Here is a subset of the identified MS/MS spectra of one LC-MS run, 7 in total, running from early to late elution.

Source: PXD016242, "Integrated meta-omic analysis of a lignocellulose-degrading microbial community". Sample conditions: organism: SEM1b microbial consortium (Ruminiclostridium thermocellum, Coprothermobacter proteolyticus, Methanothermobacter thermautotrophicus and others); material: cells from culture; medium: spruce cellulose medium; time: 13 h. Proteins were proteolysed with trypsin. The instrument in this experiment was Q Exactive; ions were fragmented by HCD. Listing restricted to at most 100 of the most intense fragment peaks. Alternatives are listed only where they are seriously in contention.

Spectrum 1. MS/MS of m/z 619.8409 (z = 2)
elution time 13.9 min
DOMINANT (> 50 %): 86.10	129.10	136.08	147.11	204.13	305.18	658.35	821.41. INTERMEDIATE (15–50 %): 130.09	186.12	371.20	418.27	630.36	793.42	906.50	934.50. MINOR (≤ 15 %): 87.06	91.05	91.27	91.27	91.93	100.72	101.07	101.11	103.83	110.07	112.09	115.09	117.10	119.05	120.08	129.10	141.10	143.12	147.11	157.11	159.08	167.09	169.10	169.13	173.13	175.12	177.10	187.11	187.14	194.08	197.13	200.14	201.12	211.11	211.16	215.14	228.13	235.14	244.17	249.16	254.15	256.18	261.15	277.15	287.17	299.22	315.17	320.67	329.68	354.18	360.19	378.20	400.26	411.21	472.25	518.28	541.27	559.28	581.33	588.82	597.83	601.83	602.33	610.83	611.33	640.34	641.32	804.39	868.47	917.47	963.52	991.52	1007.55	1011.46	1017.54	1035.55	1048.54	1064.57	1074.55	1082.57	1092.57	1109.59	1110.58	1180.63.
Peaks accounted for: 147.11 [y1], 204.13 [y2], 305.18 [y3], 418.27 [y4], 581.33 [y5], 868.47 [y8], 1082.57 [y10], 256.18 [b2], 371.20 [b3], 472.25 [b4], 559.28 [b5], 658.35 [b6], 329.68 [b6^2], 821.41 [b7], 411.21 [b7^2], 934.50 [b8], 1035.55 [b9], 518.28 [b9^2], 1092.57 [b10], 129.10 [y1-18], 130.09 [y1-17], 186.12 [y2-18], 187.11 [y2-17], 287.17 [y3-18], 400.26 [y4-18], 354.18 [b3-17], 541.27 [b5-18], 640.34 [b6-18], 641.32 [b6-17], 320.67 [b6-18^2], 804.39 [b7-17], 917.47 [b8-17], 1017.54 [b9-18], 1074.55 [b10-18], 630.36 [a6], 793.42 [a7], 906.50 [a8], 1007.55 [a9], 1064.57 [a10], 610.83 [parent-18^2], 611.33 [parent-17^2], 159.08 [int TG], 187.14 [int LT-28], 197.13 [int LT-18], 215.14 [int LT], 249.16 [int YL-28], 277.15 [int YL], 360.19 [int YLT-18], 378.20 [int YLT], 86.10 [imm. L/I], 101.11 [imm. K], 112.09 [imm. R-17], 136.08 [imm. Y]
ID: RVDTSVYLTGK, 99%
Calculated mass: 1237.6667 Da
Explained intensity: 87%
Bonds covered: 10 of 10

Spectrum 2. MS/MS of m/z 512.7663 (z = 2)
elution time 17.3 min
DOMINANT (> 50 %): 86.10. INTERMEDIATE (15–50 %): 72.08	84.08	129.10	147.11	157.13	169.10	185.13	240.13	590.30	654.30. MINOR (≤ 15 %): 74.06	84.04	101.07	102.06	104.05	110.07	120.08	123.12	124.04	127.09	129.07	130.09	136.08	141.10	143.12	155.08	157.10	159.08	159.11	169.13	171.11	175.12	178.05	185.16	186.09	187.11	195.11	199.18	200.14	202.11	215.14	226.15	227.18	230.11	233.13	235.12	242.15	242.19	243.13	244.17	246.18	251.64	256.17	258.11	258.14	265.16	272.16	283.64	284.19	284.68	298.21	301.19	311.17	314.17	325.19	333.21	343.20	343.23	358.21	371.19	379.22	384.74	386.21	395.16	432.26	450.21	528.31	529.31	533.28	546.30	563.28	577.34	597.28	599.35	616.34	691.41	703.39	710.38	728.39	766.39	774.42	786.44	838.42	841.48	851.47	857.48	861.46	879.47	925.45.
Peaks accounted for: 175.12 [y1], 450.21 [y4], 597.28 [y5], 654.30 [y6], 838.42 [y8], 925.45 [y9], 187.11 [b2], 258.14 [b3], 386.21 [y4-64], 533.28 [y5-64], 590.30 [y6-64], 703.39 [y7-64], 774.42 [y8-64], 861.46 [y9-64], 169.10 [b2-18], 240.13 [b3-18], 159.11 [a2], 242.15 [int ALG], 272.16 [int SAL], 72.08 [imm. V], 86.10 [imm. L/I], 104.05 [imm. M], 120.08 [imm. F]
ID: VSALGFGAM[Oxidation]R, 99%
Calculated mass: 1023.5172 Da
Explained intensity: 44%
Bonds covered: 7 of 9

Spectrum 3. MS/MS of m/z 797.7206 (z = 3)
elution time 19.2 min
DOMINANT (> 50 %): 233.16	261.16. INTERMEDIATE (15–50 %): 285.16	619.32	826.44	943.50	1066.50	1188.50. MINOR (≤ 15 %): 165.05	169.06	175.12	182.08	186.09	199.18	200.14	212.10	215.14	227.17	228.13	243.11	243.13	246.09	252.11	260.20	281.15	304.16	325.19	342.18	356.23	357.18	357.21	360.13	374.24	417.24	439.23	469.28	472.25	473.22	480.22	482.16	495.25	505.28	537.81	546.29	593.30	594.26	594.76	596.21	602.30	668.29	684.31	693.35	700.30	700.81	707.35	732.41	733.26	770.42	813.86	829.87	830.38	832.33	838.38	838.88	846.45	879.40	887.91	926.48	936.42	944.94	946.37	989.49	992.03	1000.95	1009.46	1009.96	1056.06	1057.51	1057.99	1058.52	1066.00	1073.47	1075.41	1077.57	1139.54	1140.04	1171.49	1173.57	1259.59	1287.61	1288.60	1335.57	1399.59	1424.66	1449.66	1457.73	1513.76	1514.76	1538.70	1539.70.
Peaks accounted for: 260.20 [y2], 505.28 [y4], 619.32 [y5], 732.41 [y6], 846.45 [y7], 943.50 [y8], 472.25 [y8^2], 1058.52 [y9], 1424.66 [y12], 1538.70 [y13], 838.38 [y14^2], 887.91 [y15^2], 944.94 [y16^2], 1066.00 [y18^2], 1139.54 [y19^2], 261.16 [b2], 374.24 [b3], 830.38 [b14^2], 1009.46 [b17^2], 357.21 [y3-17], 602.30 [y5-17], 926.48 [y8-17], 829.87 [y14-17^2], 879.40 [y15-17^2], 356.23 [b3-18], 1000.95 [b17-17^2], 233.16 [a2], 200.14 [int NI-28], 212.10 [int PN], 215.14 [int IE-28], 228.13 [int NI], 243.13 [int IE], 246.09 [int NM], 252.11 [int HN], 325.19 [int PNI], 342.18 [int NIN], 357.18 [int IEN], 360.13 [int NMN], 439.23 [int PNIN], 473.22 [int NINM], 480.22 [int ENVH], 482.16 [int HNDD], 684.31 [int PNINMN], 838.88 [y14^2+i], 1009.96 [b17^2+i], 1066.50 [y18^2+i], 1140.04 [y19^2+i], 1539.70 [y13+i]
ID: IFIENVHNHNDDPNINMNLK, 99%
Calculated mass: 2390.1437 Da
Explained intensity: 64%
Bonds covered: 16 of 19

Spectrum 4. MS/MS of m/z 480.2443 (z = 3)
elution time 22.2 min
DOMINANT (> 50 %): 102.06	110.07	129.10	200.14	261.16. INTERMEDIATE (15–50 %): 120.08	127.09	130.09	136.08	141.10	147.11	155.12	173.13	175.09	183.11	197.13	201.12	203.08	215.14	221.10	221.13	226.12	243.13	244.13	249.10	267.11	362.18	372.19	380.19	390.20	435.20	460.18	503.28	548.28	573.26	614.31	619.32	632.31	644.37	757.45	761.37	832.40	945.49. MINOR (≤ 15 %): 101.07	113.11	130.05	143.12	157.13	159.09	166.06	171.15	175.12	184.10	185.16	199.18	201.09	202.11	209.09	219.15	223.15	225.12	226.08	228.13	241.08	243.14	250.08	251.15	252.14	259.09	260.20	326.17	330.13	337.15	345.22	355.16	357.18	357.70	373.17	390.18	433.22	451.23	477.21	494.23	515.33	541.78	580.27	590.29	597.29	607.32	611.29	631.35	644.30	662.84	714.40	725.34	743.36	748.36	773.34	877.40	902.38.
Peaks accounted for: 147.11 [y1], 261.16 [y2], 390.20 [y3], 503.28 [y4], 252.14 [y4^2], 761.37 [y6], 832.40 [y7], 945.49 [y8], 541.78 [y9^2], 662.84 [y11^2], 228.13 [b2], 357.18 [b3], 494.23 [b4], 607.32 [b5], 129.10 [y1-18], 130.09 [y1-17], 243.14 [y2-18], 244.13 [y2-17], 372.19 [y3-18], 373.17 [y3-17], 614.31 [y5-18], 743.36 [y6-18], 597.29 [y10-18^2], 477.21 [b4-17], 590.29 [b5-17], 200.14 [a2], 330.13 [int AEE], 362.18 [int LEH-18], 380.19 [int LEH], 451.23 [int EHLA], 102.06 [imm. E], 110.07 [imm. H]
ID: NLEHLAEELENK, 99%
Calculated mass: 1437.7100 Da
Explained intensity: 48%
Bonds covered: 10 of 11
Probably co-isolated: AMLEAVGLR, 2+, precursor 480.27. Ions: 175.12 [y1], 203.08 [b2], 345.22 [y3], 515.33 [y5], 644.37 [y6], 757.45 [y7]

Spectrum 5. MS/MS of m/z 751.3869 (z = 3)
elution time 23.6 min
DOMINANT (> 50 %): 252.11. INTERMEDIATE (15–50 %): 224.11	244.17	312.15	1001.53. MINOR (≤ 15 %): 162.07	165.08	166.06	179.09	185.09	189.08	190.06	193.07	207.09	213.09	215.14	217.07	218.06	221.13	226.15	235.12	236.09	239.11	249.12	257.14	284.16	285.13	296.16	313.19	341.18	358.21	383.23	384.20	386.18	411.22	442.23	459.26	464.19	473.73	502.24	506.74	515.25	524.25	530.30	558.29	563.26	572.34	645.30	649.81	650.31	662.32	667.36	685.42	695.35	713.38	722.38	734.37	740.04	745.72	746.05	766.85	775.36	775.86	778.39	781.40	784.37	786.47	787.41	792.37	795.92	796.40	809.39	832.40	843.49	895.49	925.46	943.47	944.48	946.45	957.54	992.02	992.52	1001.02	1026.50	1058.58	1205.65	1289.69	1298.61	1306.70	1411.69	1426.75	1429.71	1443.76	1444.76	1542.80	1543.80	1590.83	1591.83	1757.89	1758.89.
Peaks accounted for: 244.17 [y2], 358.21 [y3], 459.26 [y4], 572.34 [y5], 685.42 [y6], 786.47 [y7], 843.49 [y8], 957.54 [y9], 1058.58 [y10], 1205.65 [y11], 1306.70 [y12], 1443.76 [y13], 722.38 [y13^2], 1590.83 [y14], 795.92 [y14^2], 1001.02 [y18^2], 252.11 [b2], 464.19 [b4], 563.26 [b5], 662.32 [b6], 809.39 [b7], 946.45 [b8], 473.73 [b8^2], 524.25 [b9^2], 784.37 [b14^2], 226.15 [y2-18], 341.18 [y3-17], 442.23 [y4-17], 221.13 [y4-18^2], 713.38 [y13-18^2], 787.41 [y14-17^2], 992.02 [y18-18^2], 992.52 [y18-17^2], 645.30 [b6-17], 792.37 [b7-17], 515.25 [b9-18^2], 775.36 [b14-18^2], 832.40 [b15-17^2], 224.11 [a2], 781.40 [a7], 745.72 [parent-17^3], 185.09 [int PD-28], 213.09 [int PD], 215.14 [int TL], 235.12 [int HP], 239.11 [int HT], 249.12 [int TF], 257.14 [int FH-28], 285.13 [int FH], 312.15 [int PDV], 384.20 [int VFH], 386.18 [int FHT], 411.22 [int PDVV], 558.29 [int PDVVF], 695.35 [int PDVVFH], 746.05 [parent-17^3+i], 775.86 [b14-18^2+i], 1001.53 [y18^2+i], 1444.76 [y13+i], 1591.83 [y14+i]
ID: NHPDVVFHTFTNGTLLTNPK, 99%
Calculated mass: 2251.1386 Da
Explained intensity: 78%
Bonds covered: 16 of 19

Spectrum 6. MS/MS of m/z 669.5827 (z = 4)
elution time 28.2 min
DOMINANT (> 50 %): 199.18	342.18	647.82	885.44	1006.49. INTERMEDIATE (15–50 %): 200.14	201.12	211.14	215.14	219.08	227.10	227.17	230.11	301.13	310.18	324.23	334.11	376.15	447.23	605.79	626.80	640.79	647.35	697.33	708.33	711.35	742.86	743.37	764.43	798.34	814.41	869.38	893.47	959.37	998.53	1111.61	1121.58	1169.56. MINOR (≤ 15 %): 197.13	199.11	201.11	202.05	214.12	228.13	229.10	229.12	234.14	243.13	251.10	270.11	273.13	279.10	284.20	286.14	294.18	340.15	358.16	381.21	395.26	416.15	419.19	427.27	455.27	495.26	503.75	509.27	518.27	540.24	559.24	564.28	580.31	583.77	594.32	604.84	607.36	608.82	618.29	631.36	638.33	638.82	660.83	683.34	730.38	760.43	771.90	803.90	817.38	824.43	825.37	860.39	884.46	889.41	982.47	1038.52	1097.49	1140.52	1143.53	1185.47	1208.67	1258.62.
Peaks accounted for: 310.18 [y2], 447.23 [y3], 518.27 [y4], 631.36 [y5], 1006.49 [y8], 503.75 [y8^2], 1169.56 [y9], 825.37 [y13^2], 889.41 [y14^2], 227.17 [b2], 284.20 [b3], 199.18 [a2]
ID: ILGLDDSALKDNNHYPYDLAHYK, 90%
Calculated mass: 2674.3027 Da
Explained intensity: 20%
Bonds covered: 10 of 22

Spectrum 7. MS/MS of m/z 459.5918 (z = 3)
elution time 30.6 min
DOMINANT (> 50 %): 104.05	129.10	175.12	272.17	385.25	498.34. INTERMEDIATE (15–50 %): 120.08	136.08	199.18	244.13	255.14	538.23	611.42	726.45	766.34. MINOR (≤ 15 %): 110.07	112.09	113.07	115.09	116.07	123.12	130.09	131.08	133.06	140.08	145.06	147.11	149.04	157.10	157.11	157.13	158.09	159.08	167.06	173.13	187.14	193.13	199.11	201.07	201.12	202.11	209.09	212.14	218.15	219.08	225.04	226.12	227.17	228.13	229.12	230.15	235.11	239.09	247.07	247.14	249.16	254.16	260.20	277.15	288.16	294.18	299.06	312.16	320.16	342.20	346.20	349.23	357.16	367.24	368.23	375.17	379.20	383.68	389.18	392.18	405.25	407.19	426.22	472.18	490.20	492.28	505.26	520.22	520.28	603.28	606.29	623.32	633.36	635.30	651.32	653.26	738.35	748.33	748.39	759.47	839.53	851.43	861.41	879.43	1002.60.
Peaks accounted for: 175.12 [y1], 272.17 [y2], 385.25 [y3], 193.13 [y3^2], 498.34 [y4], 611.42 [y5], 726.45 [y6], 839.53 [y7], 1002.60 [y8], 247.07 [b2], 375.17 [b3], 538.23 [b4], 651.32 [b5], 766.34 [b6], 383.68 [b6^2], 879.43 [b7], 157.11 [y1-18], 158.09 [y1-17], 254.16 [y2-18], 255.14 [y2-17], 367.24 [y3-18], 368.23 [y3-17], 357.16 [b3-18], 520.22 [b4-18], 748.33 [b6-18], 861.41 [b7-18], 219.08 [a2], 623.32 [a5], 738.35 [a6], 851.43 [a7], 199.18 [int LI-28], 201.12 [int ID-28], 227.17 [int LI], 229.12 [int ID], 244.13 [int DK], 249.16 [int YI-28], 277.15 [int YI], 342.20 [int IDL], 392.18 [int YID], 405.25 [int KYI], 407.19 [int DKY], 505.26 [int YIDL], 520.28 [int DKYI], 104.05 [imm. M], 112.09 [imm. R-17], 136.08 [imm. Y]
ID: MDKYIDLIIPR, 99%
Calculated mass: 1375.7534 Da
Explained intensity: 73%
Bonds covered: 9 of 10